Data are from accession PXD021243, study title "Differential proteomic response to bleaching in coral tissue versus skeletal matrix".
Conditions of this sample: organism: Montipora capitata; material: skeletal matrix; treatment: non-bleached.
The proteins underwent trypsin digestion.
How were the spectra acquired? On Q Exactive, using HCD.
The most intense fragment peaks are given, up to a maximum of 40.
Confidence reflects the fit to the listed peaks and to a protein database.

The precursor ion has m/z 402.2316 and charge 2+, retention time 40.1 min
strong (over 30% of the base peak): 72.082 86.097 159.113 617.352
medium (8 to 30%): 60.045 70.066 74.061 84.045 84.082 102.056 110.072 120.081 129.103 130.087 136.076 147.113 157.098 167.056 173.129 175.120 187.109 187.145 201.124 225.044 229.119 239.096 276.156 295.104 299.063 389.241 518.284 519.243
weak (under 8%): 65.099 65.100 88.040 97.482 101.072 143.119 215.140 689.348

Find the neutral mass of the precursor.
802.449 Da, from (m/z − 1.00728) × 2.

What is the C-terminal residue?
Lysine [K].

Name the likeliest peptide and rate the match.
SVVEIEK
Confidence: almost certain, 99%

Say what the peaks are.
* 86.097 = imm L/I
* 159.113 = a2
* 72.082 = imm V
* 617.352 = y5
* 129.103 = y1-H2O
* 187.109 = b2
* 84.082 = imm K-NH3
* 229.119 = internal-VE
* 84.045 = imm E-H2O
* 147.113 = y1
* 130.087 = y1-NH3
* 389.241 = y3
* 102.056 = imm E
* 201.124 = internal-VE-CO
* 60.045 = a1
* 518.284 = y4
* 276.156 = y2

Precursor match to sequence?
The m/z calculates to 402.2291, so the error is +6.2 ppm.

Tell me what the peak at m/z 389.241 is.
The ion y3 gives the peak at m/z 389.241; it corresponds to the last 3 residues (IEK), charge 1+.

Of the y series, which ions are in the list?
y1, y2, y3, y4 and y5.